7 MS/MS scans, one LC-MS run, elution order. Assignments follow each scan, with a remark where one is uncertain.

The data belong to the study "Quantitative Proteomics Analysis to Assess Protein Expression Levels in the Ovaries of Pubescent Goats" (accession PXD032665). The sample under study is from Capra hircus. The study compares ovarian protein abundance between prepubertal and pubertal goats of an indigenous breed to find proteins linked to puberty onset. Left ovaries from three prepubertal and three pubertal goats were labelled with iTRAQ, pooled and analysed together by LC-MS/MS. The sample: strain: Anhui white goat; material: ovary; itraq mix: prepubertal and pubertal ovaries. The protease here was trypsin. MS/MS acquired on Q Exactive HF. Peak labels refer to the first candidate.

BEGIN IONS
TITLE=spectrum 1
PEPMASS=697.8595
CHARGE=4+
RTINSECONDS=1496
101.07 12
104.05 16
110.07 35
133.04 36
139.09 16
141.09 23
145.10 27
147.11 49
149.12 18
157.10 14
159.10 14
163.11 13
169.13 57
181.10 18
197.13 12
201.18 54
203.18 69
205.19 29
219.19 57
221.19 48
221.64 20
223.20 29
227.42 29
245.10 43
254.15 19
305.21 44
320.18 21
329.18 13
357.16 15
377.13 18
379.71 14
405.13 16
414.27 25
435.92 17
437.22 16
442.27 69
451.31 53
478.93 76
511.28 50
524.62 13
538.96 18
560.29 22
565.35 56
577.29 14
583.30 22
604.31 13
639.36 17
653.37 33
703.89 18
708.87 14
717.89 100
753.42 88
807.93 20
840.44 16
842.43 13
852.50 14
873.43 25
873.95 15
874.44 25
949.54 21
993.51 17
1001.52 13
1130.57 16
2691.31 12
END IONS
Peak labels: immonium Q at 101.07; immonium M at 104.05; immonium H at 110.07; immonium C(cam) at 133.04; int(VG) at 157.10; int(PV-CO) at 169.13; int(PV) at 197.13; b1++ at 221.64; int(PVG) at 254.15; b3-H2O++ at 320.18; b3++ at 329.18; b4++ at 379.71; a1 at 414.27; b6+++ at 435.92; b5++ at 437.22; b1 at 442.27; y1 at 451.31; b7+++ at 478.93; b8+++ at 511.28; b9+++ at 560.29; y2 at 565.35; b6++ at 653.37; b7++ at 717.89; y4 at 753.42; b5 at 873.43; y6 at 949.54
Candidates, best first:
1. [iTRAQ8plex]-HSQTDK[iTRAQ8plex]EPM[Oxidation]C[Carbamidomethyl]PVGMNK[iTRAQ8plex] at M+1 (fair)
2. [iTRAQ8plex]-HSQTDK[iTRAQ8plex]EP[Oxidation]MC[Carbamidomethyl]PVGMNK[iTRAQ8plex] at M+1 (speculative)
Same sequence; the site is what is uncertain.

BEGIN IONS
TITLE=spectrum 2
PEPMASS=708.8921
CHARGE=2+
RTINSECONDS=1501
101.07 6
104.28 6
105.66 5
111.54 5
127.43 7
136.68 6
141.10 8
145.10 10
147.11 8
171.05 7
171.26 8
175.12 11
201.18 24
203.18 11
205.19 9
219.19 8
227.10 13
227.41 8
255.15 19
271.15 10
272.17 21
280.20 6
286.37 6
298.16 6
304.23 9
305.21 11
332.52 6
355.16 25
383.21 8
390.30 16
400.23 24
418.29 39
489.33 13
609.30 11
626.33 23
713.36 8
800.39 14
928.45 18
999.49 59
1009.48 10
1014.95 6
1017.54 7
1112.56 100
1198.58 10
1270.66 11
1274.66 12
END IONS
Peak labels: immonium Q at 101.07; y1 at 175.12; int(PE) at 227.10; y2-NH3 at 255.15; y2 at 272.17; int(PEQ) at 355.16; y3-NH3 at 383.21; a1 at 390.30; y3 at 400.23; b1 at 418.29; b2 at 489.33; y5-NH3 at 609.30; y5 at 626.33; y6 at 713.36; y7 at 800.39; y8 at 928.45; y9 at 999.49; b7 at 1017.54
Candidates, best first:
1. [iTRAQ8plex]-LAQSSPEQPR (firm)
Mass error: +1.5 ppm

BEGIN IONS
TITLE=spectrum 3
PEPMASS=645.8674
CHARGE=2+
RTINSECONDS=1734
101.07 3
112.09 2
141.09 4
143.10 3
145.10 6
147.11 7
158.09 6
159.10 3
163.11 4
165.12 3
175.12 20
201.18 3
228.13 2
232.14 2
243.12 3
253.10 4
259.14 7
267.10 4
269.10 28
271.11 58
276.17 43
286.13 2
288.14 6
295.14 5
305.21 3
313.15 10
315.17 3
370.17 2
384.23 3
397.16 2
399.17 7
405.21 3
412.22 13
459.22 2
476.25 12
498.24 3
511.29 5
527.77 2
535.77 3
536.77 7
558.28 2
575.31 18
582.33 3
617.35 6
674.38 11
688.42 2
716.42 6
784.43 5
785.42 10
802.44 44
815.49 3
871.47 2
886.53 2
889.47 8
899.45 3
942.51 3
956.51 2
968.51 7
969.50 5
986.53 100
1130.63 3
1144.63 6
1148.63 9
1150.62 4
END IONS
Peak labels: immonium Q at 101.07; immonium R-NH3 at 112.09; y1-NH3 at 158.09; y1 at 175.12; y2-NH3 at 259.14; y2 at 276.17; whole tag at 305.21; int(SQV) at 315.17; y3 at 405.21; y4-NH3 at 459.22; y4 at 476.25; y5-NH3 at 558.28; y5 at 575.31; b3 at 617.35; y6 at 674.38; a4 at 688.42; b4 at 716.42; y7-H2O at 784.43; y7-NH3 at 785.42; y7 at 802.44; b5 at 815.49; y8-H2O at 871.47; b6 at 886.53; y8 at 889.47
Candidates, best first:
1. [iTRAQ8plex]-PSQVVAETR (firm)
Mass error: -3.4 ppm

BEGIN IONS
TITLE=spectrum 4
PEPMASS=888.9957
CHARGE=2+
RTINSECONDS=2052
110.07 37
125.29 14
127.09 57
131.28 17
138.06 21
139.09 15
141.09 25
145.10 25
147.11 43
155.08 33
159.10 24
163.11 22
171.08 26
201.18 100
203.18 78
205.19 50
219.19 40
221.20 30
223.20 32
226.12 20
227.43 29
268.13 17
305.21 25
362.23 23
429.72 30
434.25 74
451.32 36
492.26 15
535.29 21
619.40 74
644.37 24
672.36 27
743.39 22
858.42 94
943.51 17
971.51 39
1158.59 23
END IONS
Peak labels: immonium H at 110.07; whole tag at 305.21; b5++ at 429.72; b1 at 434.25; y1 at 451.32; b2 at 535.29; y3 at 619.40; a3 at 644.37; b3 at 672.36; b4 at 743.39; b5 at 858.42; a6 at 943.51; b6 at 971.51
Candidates, best first:
1. [iTRAQ8plex]-ETHADLWPAK[iTRAQ8plex] at M+1 (firm)

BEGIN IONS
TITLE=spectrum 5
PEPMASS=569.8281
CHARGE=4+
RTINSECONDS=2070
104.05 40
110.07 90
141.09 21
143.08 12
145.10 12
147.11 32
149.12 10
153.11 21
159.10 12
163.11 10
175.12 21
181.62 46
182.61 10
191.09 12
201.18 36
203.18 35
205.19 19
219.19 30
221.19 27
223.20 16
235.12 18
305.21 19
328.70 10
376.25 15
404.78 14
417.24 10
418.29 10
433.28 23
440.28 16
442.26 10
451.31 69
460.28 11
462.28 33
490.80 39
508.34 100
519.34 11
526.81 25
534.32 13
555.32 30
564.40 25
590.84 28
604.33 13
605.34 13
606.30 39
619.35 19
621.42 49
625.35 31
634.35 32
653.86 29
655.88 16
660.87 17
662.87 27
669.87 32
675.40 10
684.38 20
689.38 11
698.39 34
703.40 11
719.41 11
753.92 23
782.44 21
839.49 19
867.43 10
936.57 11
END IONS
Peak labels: immonium M at 104.05; whole tag at 305.21; b1 at 376.25; b2++ at 404.78; y1 at 451.31; b3++ at 462.28; b4++ at 526.81; y2 at 564.40; b5++ at 590.84; y8-NH3++ at 604.33; b6-H2O++ at 625.35; b6++ at 634.35; b7-H2O++ at 660.87; b7++ at 669.87; b8++ at 719.41; b9-H2O++ at 753.92; y4 at 839.49
Candidates, best first:
1. [iTRAQ8plex]-AK[iTRAQ8plex]DEQSAVSM[Carbamidomethyl]LK[iTRAQ8plex] (fair)

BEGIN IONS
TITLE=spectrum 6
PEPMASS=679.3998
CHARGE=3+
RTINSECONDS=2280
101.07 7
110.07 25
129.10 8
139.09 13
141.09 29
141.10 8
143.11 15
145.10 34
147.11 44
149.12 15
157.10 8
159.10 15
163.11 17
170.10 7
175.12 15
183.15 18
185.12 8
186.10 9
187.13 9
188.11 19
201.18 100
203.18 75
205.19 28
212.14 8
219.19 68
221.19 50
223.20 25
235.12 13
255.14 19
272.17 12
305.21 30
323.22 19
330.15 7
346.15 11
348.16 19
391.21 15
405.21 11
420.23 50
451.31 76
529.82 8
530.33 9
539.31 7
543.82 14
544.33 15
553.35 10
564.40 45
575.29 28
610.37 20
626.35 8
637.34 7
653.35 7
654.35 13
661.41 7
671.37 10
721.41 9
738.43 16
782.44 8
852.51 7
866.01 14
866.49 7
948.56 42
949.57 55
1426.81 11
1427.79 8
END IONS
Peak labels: immonium Q at 101.07; y1 at 175.12; y2-NH3 at 255.14; y2 at 272.17; b1 at 420.23; a2 at 539.31; b4++ at 543.82; b4++ M+1 at 544.33; y5 at 553.35; y6 at 610.37; a3 at 626.35; b3 at 654.35; y7 at 738.43; y9 at 948.56; y9 M+1 at 949.57
Candidates, best first:
1. [iTRAQ8plex]-DFSK[iTRAQ8plex]PIQGPLAPR at M+2 (firm)

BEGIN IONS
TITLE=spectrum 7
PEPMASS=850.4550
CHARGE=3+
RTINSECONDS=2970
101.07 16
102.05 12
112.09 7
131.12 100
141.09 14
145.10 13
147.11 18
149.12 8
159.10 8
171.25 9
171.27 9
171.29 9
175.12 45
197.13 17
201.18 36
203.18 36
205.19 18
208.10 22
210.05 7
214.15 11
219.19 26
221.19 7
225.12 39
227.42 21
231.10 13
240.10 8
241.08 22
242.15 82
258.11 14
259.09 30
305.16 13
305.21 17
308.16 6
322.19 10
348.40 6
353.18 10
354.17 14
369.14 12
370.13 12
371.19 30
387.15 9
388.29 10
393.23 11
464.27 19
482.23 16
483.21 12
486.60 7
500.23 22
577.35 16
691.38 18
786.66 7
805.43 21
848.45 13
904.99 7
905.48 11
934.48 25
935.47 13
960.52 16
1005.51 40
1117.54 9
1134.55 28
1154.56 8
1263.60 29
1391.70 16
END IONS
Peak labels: immonium Q at 101.07; immonium E at 102.05; immonium R-NH3 at 112.09; y1 at 175.12; a2 at 214.15; b2-NH3 at 225.12; int(EE-CO) at 231.10; int(QE-H2O) at 240.10; int(EE-H2O) at 241.08; b2 at 242.15; int(QE) at 258.11; int(EE) at 259.09; y2-NH3 at 305.16; y2 at 322.19; b3-H2O at 353.18; b3-NH3 at 354.17; int(QEE-H2O) at 369.14; b3 at 371.19; int(QEE) at 387.15; y3 at 393.23; y4 at 464.27; b4-H2O at 482.23; b4-NH3 at 483.21; b4 at 500.23; y5 at 577.35; y6 at 691.38; y7 at 805.43; y12++ at 848.45; y13++ at 904.99; y8 at 934.48; y14-NH3++ at 960.52; y9 at 1005.51; y10-NH3 at 1117.54; y10 at 1134.55; y11 at 1263.60
Candidates, best first:
1. LQEEIQLK[iTRAQ8plex]EEAENNLAAFR (firm)
Mass error: -0.3 ppm